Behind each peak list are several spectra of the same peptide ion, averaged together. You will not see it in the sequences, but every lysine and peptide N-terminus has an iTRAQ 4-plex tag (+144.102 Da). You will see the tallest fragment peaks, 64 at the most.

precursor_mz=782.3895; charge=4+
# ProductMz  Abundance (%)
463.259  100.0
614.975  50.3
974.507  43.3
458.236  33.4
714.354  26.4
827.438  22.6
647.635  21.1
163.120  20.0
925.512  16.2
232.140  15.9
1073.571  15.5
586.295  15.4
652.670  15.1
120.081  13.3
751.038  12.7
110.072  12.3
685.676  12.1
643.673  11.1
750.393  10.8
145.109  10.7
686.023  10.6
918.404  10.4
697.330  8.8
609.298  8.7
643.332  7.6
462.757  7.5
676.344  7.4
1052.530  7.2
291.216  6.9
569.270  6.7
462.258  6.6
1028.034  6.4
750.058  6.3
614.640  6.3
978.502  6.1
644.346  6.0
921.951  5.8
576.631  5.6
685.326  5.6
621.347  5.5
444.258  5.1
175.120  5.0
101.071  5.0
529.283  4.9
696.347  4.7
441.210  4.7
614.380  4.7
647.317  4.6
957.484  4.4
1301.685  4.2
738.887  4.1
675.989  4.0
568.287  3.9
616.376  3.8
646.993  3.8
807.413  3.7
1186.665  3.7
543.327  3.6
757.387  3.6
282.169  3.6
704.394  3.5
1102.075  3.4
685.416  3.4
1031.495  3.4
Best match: HQQKDPGLSQS(ph)HNDLVFLQQPEGR
Match confidence: 65%
Other candidates: HQQKDPGLS(ph)QSHNDLVFLQQPEGR (prob. 30%)
These differ only in where the modification sits.
Annotation for the leading candidate: 175.120 [y1]; 232.140 [y2]; 458.236 [y4]; 586.295 [y5]; 714.354 [y6]; 827.438 [y7]; 974.507 [y8]; 1073.571 [y9]; 1186.665 [y10]; 1301.685 [y11]; 282.169 [b1]; 925.512 [b5]; 463.259 [b5^2]; 609.298 [b13^3]; 647.635 [b14^3]; 685.326 [b15^3]; 441.210 [y4-NH3]; 568.287 [y5-H2O]; 569.270 [y5-NH3]; 696.347 [y6-H2O]; 697.330 [y6-NH3]; 957.484 [y8-NH3]; 1052.530 [y19-H3PO4^2]; 738.887 [b11-H3PO4^2]; 921.951 [b14-H3PO4^2]; 978.502 [b15-H3PO4^2]; 1028.034 [b16-H3PO4^2]; 644.346 [int(QQKD)]; 101.071 [imm. Q]; 110.072 [imm. H]; 120.081 [imm. F]; 145.109 [whole tag]

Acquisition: Biological source: Mus musculus. Spectra were acquired by HCD fragmentation.